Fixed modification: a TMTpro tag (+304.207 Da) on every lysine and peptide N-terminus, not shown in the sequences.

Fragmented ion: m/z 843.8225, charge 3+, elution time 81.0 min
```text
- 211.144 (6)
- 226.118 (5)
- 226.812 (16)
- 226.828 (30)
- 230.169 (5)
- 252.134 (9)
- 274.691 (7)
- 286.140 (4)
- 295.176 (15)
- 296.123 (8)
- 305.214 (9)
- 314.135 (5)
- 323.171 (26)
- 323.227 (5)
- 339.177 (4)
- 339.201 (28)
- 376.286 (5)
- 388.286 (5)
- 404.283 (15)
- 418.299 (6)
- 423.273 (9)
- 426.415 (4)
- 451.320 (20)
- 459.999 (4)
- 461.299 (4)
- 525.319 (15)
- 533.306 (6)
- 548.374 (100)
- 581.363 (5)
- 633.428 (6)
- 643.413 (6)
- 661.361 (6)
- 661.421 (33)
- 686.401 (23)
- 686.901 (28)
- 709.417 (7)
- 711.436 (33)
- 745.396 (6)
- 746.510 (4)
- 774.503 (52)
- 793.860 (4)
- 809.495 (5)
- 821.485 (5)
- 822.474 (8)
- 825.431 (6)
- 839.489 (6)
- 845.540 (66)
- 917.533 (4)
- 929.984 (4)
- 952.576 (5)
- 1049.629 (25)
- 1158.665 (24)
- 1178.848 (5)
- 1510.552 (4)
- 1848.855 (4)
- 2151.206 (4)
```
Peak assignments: 451.320 (y1), 548.374 (y2), 274.691 (y2^2), 711.436 (y3), 839.489 (y4), 952.576 (y5), 1049.629 (y6), 525.319 (y6^2), 686.401 (y10^2), 404.283 (b1), 461.299 (b2), 661.421 (b4), 774.503 (b5), 845.540 (b6), 1158.665 (b9), 821.485 (y4-H2O), 822.474 (y4-NH3), 643.413 (b4-H2O), 376.286 (a1), 633.428 (a4), 746.510 (a5), 211.144 (internal PL), 226.118 (internal GPA), 252.134 (internal PGP), 296.123 (internal PSE-H2O), 314.135 (internal PSE), 323.171 (internal PGPA), 339.201 (internal PLQ), 533.306 (internal PGPAPL), 305.214 (intact tag), 686.901 (y10^2 M+1)
Top candidate: VGSILAPSEPGPAPLQYPK, probability 99%
Modifications: only the fixed ones
Formula: C105[13C]14H191N23[15N]4O32
Calculated mass: 2528.4500 Da
Mass error: -1.7 ppm
Intensity explained: 78%
Bond coverage: 12 of 18
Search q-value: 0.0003
From protein: Putative UVB-resistance protein (Bd2486, Q6MKB8)
Position in protein: 33-51
Protein's organism: Bdellovibrio bacteriovorus
Neutral mass: 2528.446 Da
Residues the ladder does not order: S3-I4, P7-E9, P10-A13

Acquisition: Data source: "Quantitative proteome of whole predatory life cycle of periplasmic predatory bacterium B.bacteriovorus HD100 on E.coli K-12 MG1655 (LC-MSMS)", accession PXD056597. Species: Bdellovibrio bacteriovorus HD100. Protein cleavage by trypsin. Analysis was carried out on Orbitrap Fusion Lumos.